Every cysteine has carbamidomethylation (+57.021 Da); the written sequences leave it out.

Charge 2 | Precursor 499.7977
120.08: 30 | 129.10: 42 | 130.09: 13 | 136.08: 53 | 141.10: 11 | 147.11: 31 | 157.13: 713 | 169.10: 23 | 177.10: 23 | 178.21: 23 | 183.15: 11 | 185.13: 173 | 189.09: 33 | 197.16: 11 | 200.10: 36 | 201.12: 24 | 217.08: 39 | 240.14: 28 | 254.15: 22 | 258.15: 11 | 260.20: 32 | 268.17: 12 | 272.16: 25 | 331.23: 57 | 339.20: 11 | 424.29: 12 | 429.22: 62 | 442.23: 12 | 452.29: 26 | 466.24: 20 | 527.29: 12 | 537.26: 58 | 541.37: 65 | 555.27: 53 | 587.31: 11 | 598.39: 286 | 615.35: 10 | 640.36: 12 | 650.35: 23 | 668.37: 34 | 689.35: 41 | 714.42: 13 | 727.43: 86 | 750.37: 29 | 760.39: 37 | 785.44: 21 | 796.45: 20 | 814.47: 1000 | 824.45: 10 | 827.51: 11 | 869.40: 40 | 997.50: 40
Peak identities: y1 +K at 147.11, y2 +L at 260.20, y3 +A at 331.23, y5 +PL at 541.37, y6 +G at 598.39, y7 +E at 727.43, y8 +S at 814.47, b2 +AI at 185.13, b3 +S at 272.16, b6 +EGP at 555.27, b7 +L at 668.37, y1-H2O at 129.10, y1-NH3 at 130.09, y8-H2O at 796.45, b3-H2O at 254.15, b6-H2O at 537.26, b7-H2O at 650.35, a2 at 157.13, int SE-CO at 189.09, int IS at 201.12, int SE at 217.08, int GPL at 268.17, int GPLA at 339.20
Suggested sequence: AISEGPLALK
How sure: 99%
Also possible: nothing close
Formula: C45H79N11O14 | Theoretical neutral mass: 997.5808 Da | Precursor error: +0.1 ppm | Explained intensity: 81% | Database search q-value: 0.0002 | Neutral mass: 997.581 Da | Residues the ladder does not order: A1-I2

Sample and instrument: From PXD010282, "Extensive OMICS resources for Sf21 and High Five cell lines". Organisms in this study: Spodoptera frugiperda and Trichoplusia ni. Sample conditions: strain: High Five; material: cells; extract: tryptic peptides, high pH reversed-phase prefractionated; method: MaxQuant Andromeda peak list, HCD FTMS. Proteolytic enzyme: trypsin. Multiply charged fragments may be listed at their singly charged m/z, since the data were charge-deconvoluted.